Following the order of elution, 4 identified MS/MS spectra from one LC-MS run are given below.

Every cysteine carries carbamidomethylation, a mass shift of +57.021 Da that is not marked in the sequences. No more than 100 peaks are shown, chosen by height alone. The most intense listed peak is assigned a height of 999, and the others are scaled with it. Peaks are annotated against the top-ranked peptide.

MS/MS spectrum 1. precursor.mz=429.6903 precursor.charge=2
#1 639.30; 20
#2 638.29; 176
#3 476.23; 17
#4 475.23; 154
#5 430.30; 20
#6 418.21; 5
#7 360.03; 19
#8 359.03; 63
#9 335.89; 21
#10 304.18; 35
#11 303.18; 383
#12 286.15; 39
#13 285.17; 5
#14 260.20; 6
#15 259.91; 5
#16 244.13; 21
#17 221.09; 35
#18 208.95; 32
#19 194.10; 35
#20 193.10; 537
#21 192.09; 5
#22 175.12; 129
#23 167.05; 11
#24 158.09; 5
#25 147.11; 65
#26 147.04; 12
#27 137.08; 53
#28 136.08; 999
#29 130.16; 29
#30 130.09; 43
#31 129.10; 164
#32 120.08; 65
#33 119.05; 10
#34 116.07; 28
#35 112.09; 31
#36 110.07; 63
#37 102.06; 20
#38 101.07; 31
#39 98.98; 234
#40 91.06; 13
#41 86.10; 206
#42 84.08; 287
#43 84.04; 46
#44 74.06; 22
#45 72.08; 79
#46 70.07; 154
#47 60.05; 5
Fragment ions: 175.12 [y1+ +R]; 303.18 [y2+ +Q]; 418.21 [y3+ +D]; 475.23 [y4+ +G]; 638.29 [y5+ +Y]; 221.09 [b2+ +GY]; 158.09 [y1-NH3+]; 285.17 [y2-H2O+]; 286.15 [y2-NH3+]; 193.10 [a2+]; 84.04 [imm(Q-NH3)]; 101.07 [imm(Q)]; 112.09 [imm(R-NH3)]; 136.08 [imm(Y)]; 137.08 [imm(Y) 13C]; 194.10 [a2+ 13C]; 304.18 [y2+ 13C]; 476.23 [y4+ 13C]; 639.30 [y5+ 13C]
Interpretation: GYYGDQR
How sure: high
PTMs: none | Formula: C37H51N11O13 | Monoisotopic mass: 857.3668 Da | Precursor error: -0.9 ppm | Observed mass: 857.366 Da

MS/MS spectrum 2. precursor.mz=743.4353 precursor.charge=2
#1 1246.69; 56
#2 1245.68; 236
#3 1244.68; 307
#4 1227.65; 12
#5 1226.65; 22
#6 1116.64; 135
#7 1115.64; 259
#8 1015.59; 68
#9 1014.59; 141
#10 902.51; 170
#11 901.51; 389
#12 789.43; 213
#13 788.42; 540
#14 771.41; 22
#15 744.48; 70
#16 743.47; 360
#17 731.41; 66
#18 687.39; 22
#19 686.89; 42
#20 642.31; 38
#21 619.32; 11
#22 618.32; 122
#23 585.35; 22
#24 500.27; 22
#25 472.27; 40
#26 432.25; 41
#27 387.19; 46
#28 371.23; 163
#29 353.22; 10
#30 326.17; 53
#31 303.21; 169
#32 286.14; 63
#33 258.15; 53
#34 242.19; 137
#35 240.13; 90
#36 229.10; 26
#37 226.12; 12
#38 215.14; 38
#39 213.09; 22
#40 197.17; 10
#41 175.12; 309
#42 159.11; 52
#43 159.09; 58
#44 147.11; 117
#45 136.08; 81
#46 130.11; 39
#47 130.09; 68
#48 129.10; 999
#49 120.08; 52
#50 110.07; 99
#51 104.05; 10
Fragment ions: 175.12 [y1+ +R]; 303.21 [y2+ +K]; 432.25 [y3+ +E]; 618.32 [y5+ +GE]; 731.41 [y6+ +L]; 788.42 [y7+ +G]; 901.51 [y8+ +L]; 1014.59 [y9+ +L]; 1115.64 [y10+ +T]; 1244.68 [y11+ +E]; 686.89 [y12++ +K]; 242.19 [b2+ +LK]; 371.23 [b3+ +E]; 472.27 [b4+ +T]; 585.35 [b5+ +L]; 771.41 [y7-NH3+]; 1226.65 [y11-H2O+]; 353.22 [b3-H2O+]; 215.14 [int TL]; 240.13 [int KE-H2O]; 258.15 [int KE]; 387.19 [int EEK]; 619.32 [y5+ 13C]; 687.39 [y12++ 13C]; 789.43 [y7+ 13C]; 902.51 [y8+ 13C]; 1015.59 [y9+ 13C]; 1116.64 [y10+ 13C]; 1227.65 [y11-H2O+ 13C]; 1245.68 [y11+ 13C]; 1246.69 [y11+ 13C2]
Interpretation: LKETLLGLGEEKR
How sure: very high
PTMs: none | Formula: C65H116N18O21 | Monoisotopic mass: 1484.8562 Da | Precursor error: -0.1 ppm | Observed mass: 1484.856 Da

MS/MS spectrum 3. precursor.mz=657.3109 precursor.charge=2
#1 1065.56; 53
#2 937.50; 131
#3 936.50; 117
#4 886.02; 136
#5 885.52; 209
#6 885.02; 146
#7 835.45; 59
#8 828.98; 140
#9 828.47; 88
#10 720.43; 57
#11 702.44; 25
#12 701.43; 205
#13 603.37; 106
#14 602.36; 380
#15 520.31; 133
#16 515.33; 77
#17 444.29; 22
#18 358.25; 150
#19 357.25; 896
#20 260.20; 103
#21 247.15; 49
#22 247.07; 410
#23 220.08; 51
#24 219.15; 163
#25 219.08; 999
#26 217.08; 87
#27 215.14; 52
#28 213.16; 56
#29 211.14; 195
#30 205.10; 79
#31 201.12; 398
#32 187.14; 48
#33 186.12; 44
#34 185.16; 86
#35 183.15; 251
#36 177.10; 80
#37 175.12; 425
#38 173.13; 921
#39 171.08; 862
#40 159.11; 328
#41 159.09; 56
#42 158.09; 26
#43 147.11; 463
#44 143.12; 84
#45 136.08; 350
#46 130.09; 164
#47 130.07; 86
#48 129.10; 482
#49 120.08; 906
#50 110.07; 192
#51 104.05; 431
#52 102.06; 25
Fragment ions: 147.11 [y1+ +K]; 260.20 [y2+ +L]; 357.25 [y3+ +P]; 520.31 [y4+ +Y]; 720.43 [y6+ +LS]; 835.45 [y7+ +D]; 936.50 [y8+ +T]; 247.07 [b2+ +DM]; 129.10 [y1-H2O+]; 130.09 [y1-NH3+]; 219.08 [a2+]; 104.05 [imm(M)]; 136.08 [imm(Y)]; 220.08 [a2+ 13C]; 358.25 [y3+ 13C]; 937.50 [y8+ 13C]
Interpretation: DMMTDLSYPLK
How sure: very high
PTMs: none | Formula: C57H92N12O19S2 | Monoisotopic mass: 1312.6043 Da | Precursor error: +2.2 ppm | Observed mass: 1312.607 Da
Another precursor seems to contribute: SLLTVRPETGTLVSAVGIR, 3+, precursor 657.05. Ions: 175.12 [y1+]; 201.12 [b2+]; 444.29 [y4+]; 515.33 [y5+]; 602.36 [y6+]; 701.43 [y7+]

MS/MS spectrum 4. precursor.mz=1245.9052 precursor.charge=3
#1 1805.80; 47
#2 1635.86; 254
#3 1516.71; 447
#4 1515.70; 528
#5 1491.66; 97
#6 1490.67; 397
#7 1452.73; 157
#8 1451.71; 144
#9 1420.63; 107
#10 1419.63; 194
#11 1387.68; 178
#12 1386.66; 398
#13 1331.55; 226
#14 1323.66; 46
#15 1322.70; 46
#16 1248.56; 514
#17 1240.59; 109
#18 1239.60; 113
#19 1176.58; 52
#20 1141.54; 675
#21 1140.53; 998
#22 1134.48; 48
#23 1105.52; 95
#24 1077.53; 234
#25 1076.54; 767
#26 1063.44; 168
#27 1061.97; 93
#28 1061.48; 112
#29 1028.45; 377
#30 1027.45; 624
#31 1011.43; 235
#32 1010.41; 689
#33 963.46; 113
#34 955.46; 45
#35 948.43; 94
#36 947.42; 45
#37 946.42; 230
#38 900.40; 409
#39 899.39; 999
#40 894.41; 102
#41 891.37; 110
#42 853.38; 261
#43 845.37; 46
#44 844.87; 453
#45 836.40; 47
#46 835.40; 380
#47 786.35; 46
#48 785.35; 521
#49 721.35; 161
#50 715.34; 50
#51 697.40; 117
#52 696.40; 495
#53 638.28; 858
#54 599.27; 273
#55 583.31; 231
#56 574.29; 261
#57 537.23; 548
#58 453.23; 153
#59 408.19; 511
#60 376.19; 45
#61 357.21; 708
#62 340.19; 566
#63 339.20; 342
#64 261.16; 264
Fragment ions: 261.16 [y2+ +NK]; 408.19 [y3+ +M(ox)]; 537.23 [y4+ +E]; 638.28 [y5+ +T]; 785.35 [y6+ +F]; 899.39 [y7+ +N]; 1027.45 [y8+ +Q]; 1140.53 [y9+ +L]; 1239.60 [y10+ +V]; 1386.66 [y11+ +F]; 1515.70 [y12+ +E]; 357.21 [b3+ +DKL]; 583.31 [b5+ +PE]; 696.40 [b6+ +I]; 955.46 [b9+ +GSD]; 1419.63 [b13+]; 1490.67 [b14+ +A]; 853.38 [b16++ +NT]; 1061.48 [b20++]; 574.29 [y5-CH4SO+]; 721.35 [y6-CH4SO+]; 835.40 [y7-CH4SO+]; 963.46 [y8-CH4SO+]; 1010.41 [y8-NH3+]; 1076.54 [y9-CH4SO+]; 1451.71 [y12-CH4SO+]; 339.20 [b3-H2O+]; 340.19 [b3-NH3+]; 844.87 [b16-NH3++]; 894.41 [b17-NH3++]; 376.19 [int VEF]; 599.27 [int PEIGSD]; 697.40 [b6+ 13C]; 786.35 [y6+ 13C]; 836.40 [y7-CH4SO+ 13C]; 845.37 [b16-NH3++ 13C]; 900.40 [y7+ 13C]; 1028.45 [y8+ 13C]; 1061.97 [b20++ 13C]; 1077.53 [y9-CH4SO+ 13C]; 1141.54 [y9+ 13C]; 1240.59 [y10+ 13C]; 1420.63 [b13+ 13C]; 1516.71 [y12+ 13C]
Interpretation: DKLPEIGSDYEGDANTVMDAVEFVLQNFTEM(ox)NK
How sure: very high
PTMs: oxidation on M31 | Formula: C161H247N39O59S2 | Monoisotopic mass: 3734.6968 Da | Precursor error: -0.8 ppm | Observed mass: 3734.694 Da

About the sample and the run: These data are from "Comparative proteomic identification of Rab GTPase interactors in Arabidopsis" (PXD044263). The sample is from Arabidopsis thaliana. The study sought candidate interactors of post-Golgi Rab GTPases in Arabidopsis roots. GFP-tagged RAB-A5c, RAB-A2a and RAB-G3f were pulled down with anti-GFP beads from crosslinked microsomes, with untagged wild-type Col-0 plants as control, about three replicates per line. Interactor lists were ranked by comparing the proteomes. Conditions of this sample: strain: Col-0; material: roots; treatment: naphthyl acetic acid; dose: 5 µM; time: 3 days after treatment (17 days growth); medium: 0.3x Murashige and Skoog, 1% sucrose, liquid; extract: anti-GFP co-immunoprecipitation of crosslinked microsomes. Protein digestion was performed with trypsin. The mass spectrometer was Q Exactive.